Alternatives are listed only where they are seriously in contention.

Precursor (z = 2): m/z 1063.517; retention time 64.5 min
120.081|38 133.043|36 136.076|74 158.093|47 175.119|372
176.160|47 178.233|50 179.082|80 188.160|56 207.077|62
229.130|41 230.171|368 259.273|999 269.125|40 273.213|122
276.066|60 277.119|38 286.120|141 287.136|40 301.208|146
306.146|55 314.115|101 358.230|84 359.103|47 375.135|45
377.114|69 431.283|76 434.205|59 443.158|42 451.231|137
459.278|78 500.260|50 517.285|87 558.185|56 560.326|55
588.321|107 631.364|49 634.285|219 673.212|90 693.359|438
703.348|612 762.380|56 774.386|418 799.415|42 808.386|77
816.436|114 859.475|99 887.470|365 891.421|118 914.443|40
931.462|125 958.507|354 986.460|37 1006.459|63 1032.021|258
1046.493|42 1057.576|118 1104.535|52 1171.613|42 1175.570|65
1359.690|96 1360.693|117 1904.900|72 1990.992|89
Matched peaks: 175.119 y1, 451.231 y3, 693.359 y5, 808.386 y6, 301.208 b1, 358.230 b2, 459.278 b3, 588.321 b4, 703.348 b5, 774.386 b6, 887.470 b7, 958.507 b8, 1057.576 b9, 1171.613 b10, 158.093 y1-NH3, 287.136 y2-NH3, 434.205 y3-NH3, 891.421 y7-CH4SO, 1104.535 y9-CH4SO, 1175.570 y10-CH4SO, 1359.690 y12-CH4SO, 273.213 a1, 431.283 a3, 560.326 a4, 859.475 a7, 277.119 EF internal, 377.114 NM[Oxidation]D internal, 120.081 immonium F, 230.171 cleaved tag, 1360.693 y12-CH4SO isotope
Matches:
  [TMT6plex]-AGTEDALAVNM[Oxidation]DLEFER | very high, 99%
PTMs: a TMT 6/10/11-plex tag on the N-terminus and oxidation on M11
Elemental formula: C87[13C]4H145N22[15N]O33S
Calculated monoisotopic mass: 2125.0200 Da
Intensity explained: 58%
Backbone bonds with an ion: 14 of 16
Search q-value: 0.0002
Protein: Aconitate hydratase A (citB, P09339)
Position in protein: 143-159

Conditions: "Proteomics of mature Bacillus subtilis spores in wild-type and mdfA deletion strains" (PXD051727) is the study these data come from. The sample was taken from Bacillus subtilis PY79. Sample conditions: strain: PY79; material: mature spores; extract: high pH reversed-phase peptide fraction; fraction: 1. The protein sample was treated with trypsin for digestion. The instrument in this experiment was Orbitrap Fusion.